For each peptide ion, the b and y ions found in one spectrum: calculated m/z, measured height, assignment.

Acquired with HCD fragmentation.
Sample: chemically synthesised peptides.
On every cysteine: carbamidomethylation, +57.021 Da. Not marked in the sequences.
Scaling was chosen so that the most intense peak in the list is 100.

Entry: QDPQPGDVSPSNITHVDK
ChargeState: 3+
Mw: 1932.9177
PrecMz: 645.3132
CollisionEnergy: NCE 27
m/z	int	assignment
147.113	6	y1+
244.093	25	b2+
262.140	9	y2+
300.161	3	y5++
341.146	11	b3+
361.208	3	y3+
469.204	8	b4+
498.267	3	y4+
505.767	41	y9++
549.283	16	y10++
598.817	3	y11++
599.315	11	y5+
656.331	2	y12++
733.368	100	y14++
738.305	8	b7+
797.397	3	y15++
826.442	6	y7+
836.900	2	b16++
837.374	8	b8+
845.923	36	y16++
903.437	3	y17++
913.474	6	y8+
924.406	5	b9+
1010.527	28	y9+
1097.559	12	y10+
1465.728	8	y14+
END

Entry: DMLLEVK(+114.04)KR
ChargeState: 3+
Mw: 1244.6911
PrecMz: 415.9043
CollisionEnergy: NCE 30
m/z	int	assignment
175.119	13	y1+
247.075	20	b2+
273.180	1	y3++
303.214	10	y2+
322.714	14	y4++
360.159	3	b3+
387.235	32	y5++
443.777	100	y6++
500.319	98	y7++
545.352	27	y3+
565.839	5	y8++
644.420	42	y4+
773.463	74	y5+
886.547	14	y6+
END

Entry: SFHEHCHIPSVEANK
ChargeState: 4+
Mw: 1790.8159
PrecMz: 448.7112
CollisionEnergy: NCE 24
m/z	int	assignment
147.113	9	y1+
231.121	1	y4++
235.108	3	b2+
261.156	14	y2+
280.656	8	y5++
312.457	1	b7+++
332.193	43	y3+
350.152	4	b8+++
372.167	4	b3+
372.698	44	y7++
382.503	5	b9+++
411.514	22	b10+++
461.235	100	y4+
468.182	72	b7++
501.209	1	b4+
511.230	18	b13+++
519.912	7	y13+++
524.725	80	b8++
560.304	25	y5+
568.935	4	y14+++
573.251	8	b9++
616.767	89	b10++
638.268	3	b5+
647.336	16	y6+
666.301	12	b11++
730.822	5	b12++
744.389	20	y7+
798.299	4	b6+
935.358	14	b7+
1048.442	13	b8+
END

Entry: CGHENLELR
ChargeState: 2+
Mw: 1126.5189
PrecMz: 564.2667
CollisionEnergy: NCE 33
m/z	int	assignment
175.119	18	y1+
218.059	4	b2+
288.203	47	y2+
355.118	21	b3+
417.246	9	y3+
455.741	100	y7++
484.161	11	b4+
484.251	18	y8++
530.330	9	y4+
598.204	6	b5+
644.373	38	y5+
711.288	7	b6+
773.415	62	y6+
840.331	15	b7+
910.474	16	y7+
967.496	2	y8+
END

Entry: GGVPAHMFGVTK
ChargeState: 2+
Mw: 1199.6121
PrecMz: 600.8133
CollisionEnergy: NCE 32
m/z	int	assignment
147.113	10	y1+
214.119	6	b3+
248.160	17	y2+
311.171	2	b4+
347.229	1	y3+
382.208	1	b5+
404.250	5	y4+
410.213	39	y7++
445.731	11	y8++
494.258	100	y9++
519.267	3	b6+
543.792	3	y10++
551.319	12	y5+
650.308	3	b7+
682.359	19	y6+
797.376	3	b8+
819.418	19	y7+
854.398	4	b9+
890.455	12	y8+
953.466	6	b10+
987.508	38	y9+
1054.514	1	b11+
END

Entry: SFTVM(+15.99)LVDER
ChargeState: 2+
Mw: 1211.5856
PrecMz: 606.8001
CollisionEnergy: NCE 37
m/z	int	assignment
175.119	37	y1+
235.108	39	b2+
304.162	100	y2+
336.155	22	b3+
419.188	20	y3+
518.257	22	y4+
631.341	47	y5+
778.376	39	y6+
877.445	19	y7+
978.492	16	y8+
END

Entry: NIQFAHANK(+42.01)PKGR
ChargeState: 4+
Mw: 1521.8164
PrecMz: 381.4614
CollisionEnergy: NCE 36
m/z	int	assignment
175.119	12	y1+
228.134	2	b2+
229.148	10	y4++
232.140	24	y2+
314.200	11	y5++
317.182	54	y8+++
340.861	12	y9+++
356.193	9	b3+
360.235	16	y3+
371.222	13	y6++
389.884	6	y10+++
406.741	42	y7++
457.288	100	y4+
475.270	46	y8++
510.789	9	y9++
584.323	1	y10++
627.394	14	y5+
741.437	29	y6+
812.474	45	y7+
949.533	4	y8+
1020.570	2	y9+
END

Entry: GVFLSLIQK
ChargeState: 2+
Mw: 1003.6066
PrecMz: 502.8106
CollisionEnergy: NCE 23
m/z	int	assignment
147.113	11	y1+
157.097	40	b2+
275.171	9	y2+
304.166	56	b3+
351.231	1	y6++
388.255	9	y3+
417.250	10	b4+
424.766	100	y7++
474.300	1	y8++
501.340	11	y4+
504.282	3	b5+
588.372	85	y5+
617.366	2	b6+
701.456	44	y6+
730.450	2	b7+
848.524	62	y7+
END

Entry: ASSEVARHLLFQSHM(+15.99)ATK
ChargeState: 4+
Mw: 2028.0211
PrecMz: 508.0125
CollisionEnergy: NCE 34
m/z	int	assignment
147.113	91	y1+
159.076	100	b2+
248.160	36	y2+
302.150	9	y5++
319.198	29	y3+
345.666	12	y6++
409.695	8	y7++
419.712	12	b8++
466.233	48	y4+
476.254	22	b9++
483.229	31	y8++
495.598	6	y12+++
519.277	22	y13+++
532.796	12	b10++
539.771	30	y9++
552.300	38	y14+++
570.951	12	b15+++
595.314	34	y15+++
596.313	23	y10++
606.330	16	b11++
624.325	92	y16+++
628.312	6	b17+++
653.335	95	y17+++
664.843	12	y11++
670.359	17	b12++
690.324	92	y6+
701.358	25	b7+
713.875	13	b13++
778.412	36	y13++
782.405	8	b14++
818.383	51	y7+
827.946	36	y14++
838.417	18	b8+
892.467	16	y15++
935.983	6	y16++
965.451	68	y8+
1078.535	17	y9+
END